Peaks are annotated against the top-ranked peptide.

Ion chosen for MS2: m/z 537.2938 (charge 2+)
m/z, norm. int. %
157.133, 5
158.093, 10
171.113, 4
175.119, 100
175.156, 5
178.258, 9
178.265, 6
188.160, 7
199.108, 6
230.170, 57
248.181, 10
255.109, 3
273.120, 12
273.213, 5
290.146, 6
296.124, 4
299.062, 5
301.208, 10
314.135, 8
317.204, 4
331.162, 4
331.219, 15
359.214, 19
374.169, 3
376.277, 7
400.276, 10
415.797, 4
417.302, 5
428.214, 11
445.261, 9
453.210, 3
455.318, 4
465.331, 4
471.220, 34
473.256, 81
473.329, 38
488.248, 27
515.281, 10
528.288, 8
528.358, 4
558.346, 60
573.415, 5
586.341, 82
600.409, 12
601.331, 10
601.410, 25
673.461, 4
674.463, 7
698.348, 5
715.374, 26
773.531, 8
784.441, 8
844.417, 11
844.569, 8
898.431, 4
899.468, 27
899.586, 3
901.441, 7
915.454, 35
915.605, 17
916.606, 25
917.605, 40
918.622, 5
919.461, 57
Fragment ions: {"y1 +R": 175.119, "y2 +D": 290.146, "y4 +PT": 488.248, "y5 +I": 601.331, "y6 +N": 715.374, "b1 +(tmt)-E": 359.214, "b2 +N": 473.256, "b3 +I": 586.341, "b5 +PT": 784.441, "b6 +D": 899.468, "y1-NH3": 158.093, "y2-NH3": 273.120, "y3-NH3": 374.169, "y4-NH3": 471.220, "y6-NH3": 698.348, "a1": 331.219, "a2": 445.261, "a3": 558.346, "parent-H2O++": 528.288, "internal PT-CO": 171.113, "internal PT": 199.108, "internal PTD-H2O": 296.124, "internal PTD": 314.135, "whole tag": 230.170}
Peptide call: (tmt)-ENIPTDR
Match probability: 0.99
Theoretical neutral mass: 1072.5716 Da; Intensity explained: 58%; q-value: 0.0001; Order not fixed by the main ion series: P4-T5

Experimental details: Species: Cricetulus griseus. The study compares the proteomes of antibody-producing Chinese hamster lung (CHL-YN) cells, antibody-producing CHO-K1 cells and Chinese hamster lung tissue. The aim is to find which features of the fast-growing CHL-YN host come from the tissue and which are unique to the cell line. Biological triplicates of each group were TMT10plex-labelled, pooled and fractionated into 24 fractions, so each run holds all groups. Recorded for this sample: tmt channels: CHO-K1-IgG cells, CHL-YN-IgG cells, lung tissue (triplicates); fraction: 24. The peptides result from digestion with trypsin. Peptides were fragmented with HCD and the spectra were recorded on Orbitrap Fusion Lumos.